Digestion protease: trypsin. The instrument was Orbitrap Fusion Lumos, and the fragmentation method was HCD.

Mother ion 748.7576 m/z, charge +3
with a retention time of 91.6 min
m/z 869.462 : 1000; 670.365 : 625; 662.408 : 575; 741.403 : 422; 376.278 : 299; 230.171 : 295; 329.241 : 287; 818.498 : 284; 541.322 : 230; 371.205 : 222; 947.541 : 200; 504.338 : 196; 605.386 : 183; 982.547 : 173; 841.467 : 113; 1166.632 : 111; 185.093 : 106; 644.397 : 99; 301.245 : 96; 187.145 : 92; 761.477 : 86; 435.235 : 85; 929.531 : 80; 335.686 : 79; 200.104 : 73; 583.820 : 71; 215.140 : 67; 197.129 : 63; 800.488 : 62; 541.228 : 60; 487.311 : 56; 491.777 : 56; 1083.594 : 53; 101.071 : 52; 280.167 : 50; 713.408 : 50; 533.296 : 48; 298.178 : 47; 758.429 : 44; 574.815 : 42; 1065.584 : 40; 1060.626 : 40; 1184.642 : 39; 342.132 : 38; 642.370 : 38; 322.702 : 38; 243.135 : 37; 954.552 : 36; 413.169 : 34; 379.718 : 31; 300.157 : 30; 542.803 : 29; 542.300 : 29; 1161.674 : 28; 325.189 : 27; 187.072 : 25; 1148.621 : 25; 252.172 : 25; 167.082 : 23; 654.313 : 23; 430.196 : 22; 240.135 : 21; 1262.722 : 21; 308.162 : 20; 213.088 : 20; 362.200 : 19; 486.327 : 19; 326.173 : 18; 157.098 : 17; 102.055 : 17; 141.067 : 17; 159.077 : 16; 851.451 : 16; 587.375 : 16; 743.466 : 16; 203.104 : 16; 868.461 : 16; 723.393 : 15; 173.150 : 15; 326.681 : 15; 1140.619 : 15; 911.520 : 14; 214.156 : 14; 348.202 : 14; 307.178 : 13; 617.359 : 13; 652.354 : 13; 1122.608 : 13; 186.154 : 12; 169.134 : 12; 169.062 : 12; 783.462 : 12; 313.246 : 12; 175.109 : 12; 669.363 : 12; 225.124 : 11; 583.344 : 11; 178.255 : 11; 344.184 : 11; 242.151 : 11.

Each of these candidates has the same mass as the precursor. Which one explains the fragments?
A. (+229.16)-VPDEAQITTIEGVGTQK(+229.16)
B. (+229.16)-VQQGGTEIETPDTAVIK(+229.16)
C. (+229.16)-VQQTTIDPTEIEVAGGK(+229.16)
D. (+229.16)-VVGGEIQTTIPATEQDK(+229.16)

(+229.16)-VPDEAQITTIEGVGTQK(+229.16), candidate A. Ion types: b and y; matched: 18 for A, 3 for B, 2 for C and 2 for D.

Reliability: 99%
Assignments:
376.278 → y1
504.338 → y2
605.386 → y3
662.408 → y4
761.477 → y5
818.498 → y6
947.541 → y7
1060.626 → y8
1161.674 → y9
1262.722 → y10
329.241 → b1
541.322 → b3
670.365 → b4
741.403 → b5
869.462 → b6
982.547 → b7
1083.594 → b8
1184.642 → b9
486.327 → y2-18
487.311 → y2-17
587.375 → y3-18
644.397 → y4-18
322.702 → y4-18(2+)
743.466 → y5-18
800.488 → y6-18
929.531 → y7-18
652.354 → b4-18
723.393 → b5-18
851.451 → b6-18
1065.584 → b8-18
1166.632 → b9-18
301.245 → a1
642.370 → a4
713.408 → a5
841.467 → a6
954.552 → a7
141.067 → internal GT-18
157.098 → internal GV
159.077 → internal GT
169.062 → internal EG-18
175.109 → internal TT-28
185.093 → internal PD-28
187.072 → internal EG
187.145 → internal IT-28
197.129 → internal IT-18
200.104 → internal AQ
203.104 → internal TT
213.088 → internal PD
214.156 → internal QI-28
215.140 → internal IT
225.124 → internal IE-18
242.151 → internal QI
243.135 → internal IE
300.157 → internal IEG
326.173 → internal TIE-18
342.132 → internal PDE
344.184 → internal TIE
413.169 → internal PDEA
541.228 → internal PDEAQ
654.313 → internal PDEAQI
101.071 → Imm-Q
102.055 → Imm-E
230.171 → tag ion